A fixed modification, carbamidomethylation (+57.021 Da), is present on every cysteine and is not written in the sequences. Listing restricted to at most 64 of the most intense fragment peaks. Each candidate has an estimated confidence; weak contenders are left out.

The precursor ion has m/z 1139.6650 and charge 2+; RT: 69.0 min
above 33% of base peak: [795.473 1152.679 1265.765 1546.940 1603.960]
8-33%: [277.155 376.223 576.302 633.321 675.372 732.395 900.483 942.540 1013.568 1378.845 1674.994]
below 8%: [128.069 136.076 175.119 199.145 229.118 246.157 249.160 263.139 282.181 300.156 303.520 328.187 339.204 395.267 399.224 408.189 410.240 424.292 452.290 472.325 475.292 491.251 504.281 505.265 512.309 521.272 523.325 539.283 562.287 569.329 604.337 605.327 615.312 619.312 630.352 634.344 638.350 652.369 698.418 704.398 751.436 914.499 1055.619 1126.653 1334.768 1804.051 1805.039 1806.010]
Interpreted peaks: y1 +R 175.12; y2 +A 246.16; y4 +LI 472.33; y6 +PE 698.42; y7 +P 795.47; y8 +F 942.54; y9 +I 1055.62; y10 +P 1152.68; y11 +L 1265.77; y12 +I 1378.85; y14 +PA 1546.94; y15 +G 1603.96; y16 +A 1674.99; y17 +E 1804.05; b2 +LY 277.16; b3 +V 376.22; b4 +V 475.29; b5 +E 604.34; b6 +A 675.37; b7 +G 732.40; b9 +PA 900.48; b10 +I 1013.57; b11 +L 1126.65; a2 249.16; a7 704.40; internal VV 199.15; internal VE 229.12; internal YV 263.14; internal PAI 282.18; internal VEA 300.16; internal VVE 328.19; internal GPAI 339.20; internal PAIL 395.27; internal VVEA 399.22; internal YVVE 491.25; immonium Y 136.08; y17 13C 1805.04
Proposed sequence: LYVVEAGPAILPIFPPELIAR
Reliability: high
Modifications: none; Elemental formula: C111H176N24O27; Explained intensity: 82%; Order not shown by the fragments: L1-Y2, P8-A9, P16-E17

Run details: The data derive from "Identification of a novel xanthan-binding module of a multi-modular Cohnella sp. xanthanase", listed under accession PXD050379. organism=Cohnella sp. A xanthan-degrading Cohnella sp. isolate from spoiled food thickener was grown on LB, glucose mineral medium or xanthan mineral medium. Culture supernatant secretomes (three biological replicates per medium) were compared by label-free proteomics to find xanthan-induced enzymes, leading to the xanthanase CspXan9 and its novel CBM66 xanthan-binding module. Experimental condition: strain: 56 VKM B-36720; genome: JAZDQE000000000; material: culture supernatant (secretome); extract: in-gel tryptic digest. Enzyme used for proteolysis: trypsin. The peptide ions were fragmented by HCD; the mass spectrometer was Q Exactive HF.